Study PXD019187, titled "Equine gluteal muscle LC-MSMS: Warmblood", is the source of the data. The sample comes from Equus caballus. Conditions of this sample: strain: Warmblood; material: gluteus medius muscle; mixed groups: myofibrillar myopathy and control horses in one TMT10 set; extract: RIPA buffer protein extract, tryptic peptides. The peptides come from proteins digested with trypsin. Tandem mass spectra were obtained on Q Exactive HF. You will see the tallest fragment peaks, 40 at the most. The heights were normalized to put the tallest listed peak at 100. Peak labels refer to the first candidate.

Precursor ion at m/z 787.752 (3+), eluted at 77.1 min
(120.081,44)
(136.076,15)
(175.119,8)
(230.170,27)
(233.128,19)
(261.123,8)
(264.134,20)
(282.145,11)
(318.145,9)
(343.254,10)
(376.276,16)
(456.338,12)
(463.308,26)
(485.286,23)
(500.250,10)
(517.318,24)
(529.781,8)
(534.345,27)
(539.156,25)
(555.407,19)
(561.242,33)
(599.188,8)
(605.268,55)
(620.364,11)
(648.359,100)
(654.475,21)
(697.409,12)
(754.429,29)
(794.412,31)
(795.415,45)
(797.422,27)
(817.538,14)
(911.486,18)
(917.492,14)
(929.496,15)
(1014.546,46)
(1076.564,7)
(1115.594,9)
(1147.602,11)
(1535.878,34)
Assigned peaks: y1 +K[TMT6plex] (376.276) | y2 +S (463.308) | y3 +A (534.345) | y4 +Y (697.409) | y5 +G (754.429) | y6 +Y (917.492) | y7 +P (1014.546) | y8 +T (1115.594) | b3 +[TMT6plex]-VST (517.318) | b4 +M (648.359) | b7 +PPS (929.496) | b8 +F (1076.564) | b9 +A (1147.602) | b7-H2O (911.486) | a4 (620.364) | int PY-CO (233.128) | int PY (261.123) | int PPS-H2O (264.134) | int PPS (282.145) | int PYG (318.145) | int PPSFA (500.250) | imm F (120.081) | imm Y (136.076) | whole tag (230.170)
Match: [TMT6plex]-VSTMPPSFAVTPYGYASK[TMT6plex]
Confidence in the match: 99%
Modifications: a TMT 6/10/11-plex tag on the N-terminus and a TMT 6/10/11-plex tag on K18; Theoretical neutral mass: 2360.2492 Da; Matched intensity: 58%; From protein: Myomesin-1 (MYOM1, A0A9L0SLX0); Position in protein: 394-411; Measured neutral mass: 2360.234 Da; Order not shown by the fragments: V1-T3, P5-S7